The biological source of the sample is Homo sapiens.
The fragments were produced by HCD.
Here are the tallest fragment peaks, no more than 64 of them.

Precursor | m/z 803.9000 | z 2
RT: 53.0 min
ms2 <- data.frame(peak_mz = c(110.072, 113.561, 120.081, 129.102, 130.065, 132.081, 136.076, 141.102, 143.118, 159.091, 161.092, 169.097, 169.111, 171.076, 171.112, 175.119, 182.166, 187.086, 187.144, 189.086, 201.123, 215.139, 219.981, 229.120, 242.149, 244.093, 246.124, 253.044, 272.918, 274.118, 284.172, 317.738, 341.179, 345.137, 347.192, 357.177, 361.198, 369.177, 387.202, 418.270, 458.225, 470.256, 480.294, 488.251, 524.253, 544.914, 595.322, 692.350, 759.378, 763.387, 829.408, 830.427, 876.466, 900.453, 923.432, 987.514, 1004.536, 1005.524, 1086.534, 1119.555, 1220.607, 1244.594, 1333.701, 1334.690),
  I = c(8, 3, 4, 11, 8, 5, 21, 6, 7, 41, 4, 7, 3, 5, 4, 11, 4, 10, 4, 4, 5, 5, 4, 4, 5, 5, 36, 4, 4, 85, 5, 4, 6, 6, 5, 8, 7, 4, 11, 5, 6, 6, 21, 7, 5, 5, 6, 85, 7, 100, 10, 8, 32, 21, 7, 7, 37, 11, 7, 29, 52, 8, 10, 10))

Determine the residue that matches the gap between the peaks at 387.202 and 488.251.
Difference 101.049, in line with threonine (T) (residue mass 101.048).

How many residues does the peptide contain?
The peptide has 13 residues.

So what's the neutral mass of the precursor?
M = (m/z − 1.00728) × 2 = 1605.785 Da.

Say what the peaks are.
136.076 imm. Y, 141.102 internal AP-28, 159.091 imm. W, 169.097 internal AP, 175.119 y1, 187.144 internal LT-28, 215.139 internal LT, 242.149 internal QI, 244.093 internal DQ, 246.124 a2, 274.118 b2, 345.137 internal TDQ, 357.177 internal DQI, 361.198 y2, 387.202 b3, 458.225 internal LTDQ, 488.251 b4, 692.350 y5, 763.387 y6, 876.466 y7, 1004.536 y8, 1119.555 y9, 1220.607 y10, 1333.701 y11

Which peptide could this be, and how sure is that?
SWLTDQIAPAYWR
Assignment confidence: confident

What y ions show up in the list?
y1, y2, y5, y6, y7, y8, y9, y10 and y11.

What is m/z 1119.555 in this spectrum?
The ion at m/z 1119.555 is y9, corresponding to the last 9 residues (DQIAPAYWR), charge 1+.

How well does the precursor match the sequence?
m/z (calc) = 803.9043; error = -5.3 ppm.

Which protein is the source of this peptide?
Zinc finger FYVE domain-containing protein 1 (ZFYVE1, Q9HBF4), residues 584 to 596.